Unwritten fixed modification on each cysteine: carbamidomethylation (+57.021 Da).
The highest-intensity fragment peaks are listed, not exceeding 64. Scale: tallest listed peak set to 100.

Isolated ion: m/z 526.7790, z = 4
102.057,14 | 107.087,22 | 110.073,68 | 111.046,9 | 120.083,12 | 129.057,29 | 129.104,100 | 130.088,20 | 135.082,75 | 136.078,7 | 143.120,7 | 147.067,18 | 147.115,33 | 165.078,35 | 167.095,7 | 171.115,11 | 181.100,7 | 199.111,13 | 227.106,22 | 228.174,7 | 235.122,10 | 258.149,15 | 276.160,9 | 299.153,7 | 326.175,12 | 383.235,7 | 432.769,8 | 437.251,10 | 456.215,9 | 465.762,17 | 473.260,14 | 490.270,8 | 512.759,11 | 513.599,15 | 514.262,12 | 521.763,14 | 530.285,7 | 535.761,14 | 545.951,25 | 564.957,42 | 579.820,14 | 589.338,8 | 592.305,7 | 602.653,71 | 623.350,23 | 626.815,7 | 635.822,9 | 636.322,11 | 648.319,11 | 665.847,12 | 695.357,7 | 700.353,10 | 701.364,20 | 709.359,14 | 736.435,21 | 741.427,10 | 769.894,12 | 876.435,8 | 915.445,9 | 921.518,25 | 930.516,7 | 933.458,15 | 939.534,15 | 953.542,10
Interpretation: [Acetyl]-QKLGPHAGDVEGHLSFLEK
Match probability: 99%
Elemental formula: C94H146N26O29 | Calculated mass: 2103.0749 Da | Precursor mass error: +5.7 ppm | Precursor neutral mass: 2103.087 Da | Order taken from the database: Q1-K2, G8-D9, S15-L17
Interpreted peaks:
102.057,14 (E immonium) | 107.087,22 (none) | 110.073,68 (H immonium) | 111.046,9 (none) | 120.083,12 (F immonium) | 129.057,29 (none) | 129.104,100 (y1-H2O+) | 130.088,20 (y1-NH3+) | 135.082,75 (none) | 136.078,7 (none) | 143.120,7 (internal LG-CO) | 147.067,18 (none) | 147.115,33 (y1+) | 165.078,35 (none) | 167.095,7 (none) | 171.115,11 (internal LG) | 181.100,7 (none) | 199.111,13 (none) | 227.106,22 (none) | 228.174,7 (none) | 235.122,10 (internal PH) | 258.149,15 (y2-H2O+) | 276.160,9 (y2+) | 299.153,7 (none) | 326.175,12 (none) | 383.235,7 (none) | 432.769,8 (none) | 437.251,10 (y7++) | 456.215,9 (none) | 465.762,17 (y8++) | 473.260,14 (none) | 490.270,8 (none) | 512.759,11 (none) | 513.599,15 (y14+++) | 514.262,12 (none) | 521.763,14 (none) | 530.285,7 (y9++) | 535.761,14 (none) | 545.951,25 (y15+++) | 564.957,42 (y16+++) | 579.820,14 (y10++) | 589.338,8 (none) | 592.305,7 (none) | 602.653,71 (y17+++) | 623.350,23 (y5+) | 626.815,7 (none) | 635.822,9 (none) | 636.322,11 (none) | 648.319,11 (none) | 665.847,12 (y12++) | 695.357,7 (none) | 700.353,10 (none) | 701.364,20 (y13++) | 709.359,14 (none) | 736.435,21 (y6+) | 741.427,10 (none) | 769.894,12 (y14++) | 876.435,8 (none) | 915.445,9 (none) | 921.518,25 (none) | 930.516,7 (y8+) | 933.458,15 (none) | 939.534,15 (none) | 953.542,10 (none)

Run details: The sample was prepared from Homo sapiens. Protein cleavage by trypsin. Fragmentation: HCD.